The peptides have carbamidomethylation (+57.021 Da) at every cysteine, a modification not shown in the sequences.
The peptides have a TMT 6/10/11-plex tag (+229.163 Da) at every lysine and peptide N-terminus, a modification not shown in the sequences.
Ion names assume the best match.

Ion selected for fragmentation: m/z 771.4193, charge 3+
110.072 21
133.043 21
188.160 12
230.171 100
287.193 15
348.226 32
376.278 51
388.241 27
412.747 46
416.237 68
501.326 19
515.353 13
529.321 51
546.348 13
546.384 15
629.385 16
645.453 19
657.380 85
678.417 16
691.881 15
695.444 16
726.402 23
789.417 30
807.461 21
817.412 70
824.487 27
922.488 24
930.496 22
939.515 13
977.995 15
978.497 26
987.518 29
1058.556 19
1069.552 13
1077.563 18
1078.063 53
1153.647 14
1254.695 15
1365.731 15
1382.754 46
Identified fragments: 376.278 y1+ +K, 695.444 y3+ +YR, 348.226 y3++, 824.487 y4+ +E, 412.747 y4++, 939.515 y5+ +D, 1153.647 y7+ +TL, 1254.695 y8+ +T, 1382.754 y10+ +GA, 691.881 y10++, 287.193 b1+ +G, 416.237 b2+ +E, 529.321 b3+ +L, 657.380 b4+ +Q, 817.412 b5+ +C, 930.496 b6+ +I, 987.518 b7+ +G, 1058.556 b8+ +A, 515.353 y2-NH3+, 678.417 y3-NH3+, 807.461 y4-NH3+, 922.488 y5-NH3+, 1365.731 y10-NH3+, 388.241 a2+, 501.326 a3+, 629.385 a4+, 789.417 a5+, 133.043 Imm-C(cam), 230.171 tag ion
ID: GELQCIGATTLDEYRK (99%)
PTMs: only the fixed ones
Calculated monoisotopic mass: 2311.2248 Da
Mass error: +4.9 ppm
Explained intensity: 80%
Source protein: ATPase AAA-2 domain protein (Dhaf_0389, B8G1T3)
Location: 315-330
Precursor neutral mass: 2311.236 Da

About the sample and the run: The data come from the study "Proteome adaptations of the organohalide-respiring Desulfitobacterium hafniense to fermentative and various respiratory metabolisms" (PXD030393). Species: Desulfitobacterium hafniense DCB-2. Recorded for this sample: strain: DCB-2; material: cells; extract: OFF-Gel peptide fraction; fraction: 02. Digestion: trypsin. MS/MS on Orbitrap Fusion Lumos, fragmentation by HCD.